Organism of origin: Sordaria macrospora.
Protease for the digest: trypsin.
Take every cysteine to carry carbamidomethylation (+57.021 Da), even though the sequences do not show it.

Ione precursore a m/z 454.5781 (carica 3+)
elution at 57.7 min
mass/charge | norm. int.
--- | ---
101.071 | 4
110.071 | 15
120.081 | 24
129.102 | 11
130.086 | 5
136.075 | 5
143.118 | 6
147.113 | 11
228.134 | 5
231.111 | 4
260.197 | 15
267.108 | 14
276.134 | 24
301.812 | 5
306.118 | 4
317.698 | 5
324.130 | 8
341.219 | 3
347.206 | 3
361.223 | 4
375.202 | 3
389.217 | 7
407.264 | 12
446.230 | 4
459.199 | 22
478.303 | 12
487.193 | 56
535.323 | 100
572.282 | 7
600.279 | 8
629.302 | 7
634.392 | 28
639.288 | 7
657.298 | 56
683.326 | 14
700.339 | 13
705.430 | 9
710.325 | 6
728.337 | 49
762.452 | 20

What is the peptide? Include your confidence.
HEGYLGAVGAFLK - 99%

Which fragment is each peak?
110.071 is imm(H), 120.081 is imm(F), 129.102 is y1-H2O+, 130.086 is y1-NH3+, 136.075 is imm(Y), 147.113 is y1+, 228.134 is internal GAV, 260.197 is y2+, 267.108 is b2+, 276.134 is internal GAF, 306.118 is b3-H2O+, 317.698 is y6++, 324.130 is b3+, 341.219 is internal LGAV, 375.202 is internal VGAF, 389.217 is internal GAFL, 407.264 is y3+, 459.199 is a4+, 478.303 is y4+, 487.193 is b4+, 535.323 is y5+, 572.282 is a5+, 600.279 is b5+, 629.302 is a6+, 634.392 is y6+, 639.288 is b6-H2O+, 657.298 is b6+, 700.339 is a7+, 705.430 is y7+, 710.325 is b7-H2O+, 728.337 is b7+, 762.452 is y8+